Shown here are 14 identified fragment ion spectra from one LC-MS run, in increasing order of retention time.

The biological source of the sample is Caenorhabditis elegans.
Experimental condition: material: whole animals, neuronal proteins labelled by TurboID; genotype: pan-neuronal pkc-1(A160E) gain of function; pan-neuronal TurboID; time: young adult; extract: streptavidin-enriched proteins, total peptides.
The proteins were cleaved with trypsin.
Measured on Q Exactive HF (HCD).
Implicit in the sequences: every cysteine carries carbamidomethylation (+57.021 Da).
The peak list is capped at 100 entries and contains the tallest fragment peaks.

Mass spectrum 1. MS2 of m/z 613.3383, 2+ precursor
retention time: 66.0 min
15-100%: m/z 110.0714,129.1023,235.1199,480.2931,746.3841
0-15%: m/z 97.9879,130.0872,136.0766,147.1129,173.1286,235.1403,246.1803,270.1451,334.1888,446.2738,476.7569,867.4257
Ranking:
- TIRYPDPHVK | fairly high
Identified fragments:
- 110.07: immonium H
- 129.10: y1-H2O
- 130.09: y1-NH3
- 136.08: immonium Y
- 147.11: y1
- 235.12: internal-PH
- 246.18: y2
- 334.19: internal-PHV
- 480.29: y4
- 746.38: b6

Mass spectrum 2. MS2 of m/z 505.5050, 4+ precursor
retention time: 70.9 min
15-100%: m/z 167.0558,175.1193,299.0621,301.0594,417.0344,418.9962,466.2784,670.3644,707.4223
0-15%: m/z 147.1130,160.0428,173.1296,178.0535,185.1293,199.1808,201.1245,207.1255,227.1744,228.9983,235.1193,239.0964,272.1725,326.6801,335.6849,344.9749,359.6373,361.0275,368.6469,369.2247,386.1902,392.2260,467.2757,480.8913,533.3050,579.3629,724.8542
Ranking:
- (+42.01)-MHGSGHSLTGAPHQIPPPR | fairly high
Identified fragments:
- 175.12: y1
- 272.17: y2
- 359.64: b7-H2O 2+
- 368.65: b7 2+
- 369.22: y3
- 466.28: y4
- 480.89: b14 3+
- 579.36: y5
- 670.36: internal-PHQIPP
- 707.42: y6

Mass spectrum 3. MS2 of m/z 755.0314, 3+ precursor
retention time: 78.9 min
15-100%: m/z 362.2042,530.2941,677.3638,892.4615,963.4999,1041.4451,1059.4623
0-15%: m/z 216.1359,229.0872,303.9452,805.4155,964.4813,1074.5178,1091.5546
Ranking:
- SKADGSPDAETLQASQFPASGAK | fairly high
Identified fragments:
- 216.14: b2
- 362.20: y4
- 530.29: y6
- 677.36: y7
- 805.42: y8
- 892.46: y9
- 963.50: y10
- 1041.45: b11-H2O
- 1059.46: b11
- 1074.52: y11-NH3
- 1091.55: y11

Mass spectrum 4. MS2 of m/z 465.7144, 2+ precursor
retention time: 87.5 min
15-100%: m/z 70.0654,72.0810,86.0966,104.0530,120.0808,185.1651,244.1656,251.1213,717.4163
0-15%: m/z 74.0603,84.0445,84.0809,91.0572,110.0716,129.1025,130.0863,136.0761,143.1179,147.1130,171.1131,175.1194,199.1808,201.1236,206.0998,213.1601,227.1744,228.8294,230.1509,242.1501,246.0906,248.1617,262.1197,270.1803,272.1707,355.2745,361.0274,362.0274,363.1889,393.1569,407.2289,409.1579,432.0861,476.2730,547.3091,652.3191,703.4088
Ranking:
- MFNMYPK | fairly high
Identified fragments:
- 70.07: immonium P
- 84.08: immonium K-NH3
- 104.05: immonium M
- 120.08: immonium F
- 129.10: y1-H2O
- 130.09: y1-NH3
- 136.08: immonium Y
- 147.11: y1
- 244.17: y2
- 251.12: a2
- 393.16: b3
- 407.23: y3
- 652.32: y5

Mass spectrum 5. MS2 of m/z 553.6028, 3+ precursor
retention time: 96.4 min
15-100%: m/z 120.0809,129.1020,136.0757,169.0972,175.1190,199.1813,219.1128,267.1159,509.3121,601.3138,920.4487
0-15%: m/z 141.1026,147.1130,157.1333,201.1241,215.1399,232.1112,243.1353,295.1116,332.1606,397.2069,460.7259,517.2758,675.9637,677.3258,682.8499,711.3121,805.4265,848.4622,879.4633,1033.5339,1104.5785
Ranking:
- YMYPAIDKEEMLR | high
Identified fragments:
- 136.08: immonium Y
- 141.10: internal-PA-CO
- 169.10: internal-PA
- 175.12: y1
- 267.12: a2
- 295.11: b2
- 332.16: internal-YPA
- 397.21: internal-PAID
- 460.73: y7 2+
- 517.28: y8 2+
- 601.31: y10 2+
- 677.33: y5
- 682.85: y11 2+
- 805.43: y6
- 920.45: y7
- 1033.53: y8
- 1104.58: y9

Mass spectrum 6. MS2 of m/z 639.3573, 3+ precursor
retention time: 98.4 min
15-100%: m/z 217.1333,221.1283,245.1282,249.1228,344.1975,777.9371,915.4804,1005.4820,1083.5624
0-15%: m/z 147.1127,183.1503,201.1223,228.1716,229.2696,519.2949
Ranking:
- TFIPFVKPAPIDEDAKK | fairly high
Identified fragments:
- 147.11: y1
- 217.13: internal-PF-CO
- 221.13: a2
- 228.17: internal-VK
- 245.13: internal-PF
- 249.12: b2
- 344.20: b3-H2O
- 777.94: y14 2+
- 915.48: y8
- 1083.56: y10

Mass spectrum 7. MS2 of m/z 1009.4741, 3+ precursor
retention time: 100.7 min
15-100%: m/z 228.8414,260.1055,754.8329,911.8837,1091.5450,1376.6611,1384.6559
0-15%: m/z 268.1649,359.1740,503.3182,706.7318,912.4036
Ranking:
- VCVFGDQHHLDEAAAGDIPSMSADDLKK | fairly high
Identified fragments:
- 260.11: b2
- 359.17: b3
- 503.32: y4
- 754.83: b13 2+
- 911.88: b17 2+
- 1091.55: y10
- 1376.66: y13

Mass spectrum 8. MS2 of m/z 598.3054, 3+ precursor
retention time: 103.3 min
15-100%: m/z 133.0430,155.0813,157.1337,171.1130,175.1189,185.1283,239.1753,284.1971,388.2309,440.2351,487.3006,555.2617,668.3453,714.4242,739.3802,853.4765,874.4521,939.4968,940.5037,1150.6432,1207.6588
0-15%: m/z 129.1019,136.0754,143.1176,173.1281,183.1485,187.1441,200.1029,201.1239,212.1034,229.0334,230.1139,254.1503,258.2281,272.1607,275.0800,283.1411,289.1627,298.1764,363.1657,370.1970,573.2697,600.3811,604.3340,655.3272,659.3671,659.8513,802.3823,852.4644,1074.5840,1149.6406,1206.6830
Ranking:
- QYAQVETVCNLVVNR | high
Identified fragments:
- 133.04: immonium C(cam)
- 136.08: immonium Y
- 175.12: y1
- 289.16: y2
- 363.17: b3
- 388.23: y3
- 487.30: y4
- 573.27: b5-NH3
- 600.38: y5
- 714.42: y6
- 802.38: b7-H2O
- 874.45: y7
- 1074.58: y9
Likely also present: IAVATQGPISIAIDAGHR [z=3] - b2 185.13, b3 284.20, y4 440.24, y5 555.26, y6 668.35, y7 739.38, y8 852.46, y9 939.50, y11 1149.64

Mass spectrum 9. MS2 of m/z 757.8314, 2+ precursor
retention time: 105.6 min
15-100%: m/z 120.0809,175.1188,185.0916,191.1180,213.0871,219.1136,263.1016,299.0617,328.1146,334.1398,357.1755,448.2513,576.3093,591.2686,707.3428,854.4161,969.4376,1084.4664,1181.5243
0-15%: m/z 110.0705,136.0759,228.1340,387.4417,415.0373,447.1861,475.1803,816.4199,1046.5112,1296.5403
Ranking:
- AFDPDDFMQTTAR | high
Identified fragments:
- 120.08: immonium F
- 175.12: y1
- 185.09: internal-DP-CO
- 191.12: a2
- 213.09: internal-DP
- 219.11: b2
- 263.10: internal-FD
- 328.11: internal-DPD
- 334.14: b3
- 448.25: y4
- 475.18: internal-FDPD
- 576.31: y5
- 591.27: y10 2+
- 707.34: y6
- 854.42: y7
- 969.44: y8
- 1084.47: y9
- 1181.52: y10
- 1296.54: y11

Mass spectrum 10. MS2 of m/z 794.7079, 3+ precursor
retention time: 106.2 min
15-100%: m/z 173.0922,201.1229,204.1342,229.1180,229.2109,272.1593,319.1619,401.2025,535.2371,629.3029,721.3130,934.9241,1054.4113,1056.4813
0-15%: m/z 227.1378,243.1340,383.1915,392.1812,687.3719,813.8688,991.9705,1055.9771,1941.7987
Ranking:
- TAVELSGVTDKVQSMDWSEDGK | fairly high
Identified fragments:
- 173.09: b2
- 201.12: internal-LS
- 204.13: y2
- 229.12: internal-VE
- 243.13: internal-EL
- 272.16: b3
- 319.16: y3
- 383.19: b4-H2O
- 401.20: b4
- 535.24: y5
- 721.31: y6
- 934.92: y17 2+
- 1054.41: y9
- 1055.98: y19 2+
- 1056.48: y19 2+ isotope

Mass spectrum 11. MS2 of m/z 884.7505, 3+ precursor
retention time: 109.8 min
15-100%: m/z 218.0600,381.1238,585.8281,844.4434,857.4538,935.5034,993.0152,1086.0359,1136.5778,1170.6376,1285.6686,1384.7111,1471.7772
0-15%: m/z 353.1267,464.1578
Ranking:
- CGYTGEDGVEISVDPTKAEQLVER | fairly high
Identified fragments:
- 218.06: b2
- 353.13: a3
- 381.12: b3
- 464.16: b4-H2O
- 585.83: y10 2+
- 844.44: y7
- 857.45: y15 2+
- 935.50: y17 2+
- 993.02: y18 2+
- 1086.04: y20 2+
- 1136.58: y21 2+
- 1170.64: y10
- 1285.67: y11
- 1471.78: y13

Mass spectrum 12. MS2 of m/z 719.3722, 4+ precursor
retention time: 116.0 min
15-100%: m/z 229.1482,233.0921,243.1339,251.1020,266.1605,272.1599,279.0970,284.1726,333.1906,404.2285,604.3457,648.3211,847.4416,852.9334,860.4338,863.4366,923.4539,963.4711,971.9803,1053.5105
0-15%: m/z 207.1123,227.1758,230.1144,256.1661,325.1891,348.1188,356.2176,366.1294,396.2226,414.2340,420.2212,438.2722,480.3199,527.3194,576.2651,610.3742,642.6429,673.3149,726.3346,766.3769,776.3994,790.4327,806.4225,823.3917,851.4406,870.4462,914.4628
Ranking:
- AASLALLEYPSLNSTTDEKMENVIHK | fairly high
Identified fragments:
- 230.11: b3
- 266.16: y2-H2O
- 272.16: internal-ASL
- 284.17: y2
- 325.19: b4-H2O
- 356.22: internal-LLE
- 396.22: b5-H2O
- 414.23: b5
- 527.32: b6
- 610.37: y5
- 648.32: y17 3+
- 766.38: y13 2+
- 823.39: y14 2+
- 870.45: y7
- 914.46: y16-H2O 2+
- 923.45: y16 2+
- 963.47: y17-NH3 2+
- 971.98: y17 2+
- 1053.51: y18 2+

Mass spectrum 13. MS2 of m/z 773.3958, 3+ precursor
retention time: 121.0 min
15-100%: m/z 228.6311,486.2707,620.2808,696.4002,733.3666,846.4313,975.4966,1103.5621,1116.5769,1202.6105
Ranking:
- RYEGNILEQVGTFDPLPNQK | fairly high
Identified fragments:
- 486.27: y4
- 620.28: b5
- 696.40: y6
- 733.37: b6
- 975.50: b8
- 1103.56: b9
- 1116.58: y10
- 1202.61: b10

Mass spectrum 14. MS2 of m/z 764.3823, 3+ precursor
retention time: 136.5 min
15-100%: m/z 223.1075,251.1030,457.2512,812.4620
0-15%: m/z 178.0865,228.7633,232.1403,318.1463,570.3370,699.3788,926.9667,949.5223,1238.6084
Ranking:
- SYTSFLQQVCQHLEIPQGR | fairly high
Identified fragments:
- 223.11: a2
- 232.14: y2
- 251.10: b2
- 457.25: y4
- 570.34: y5
- 699.38: y6
- 812.46: y7
- 949.52: y8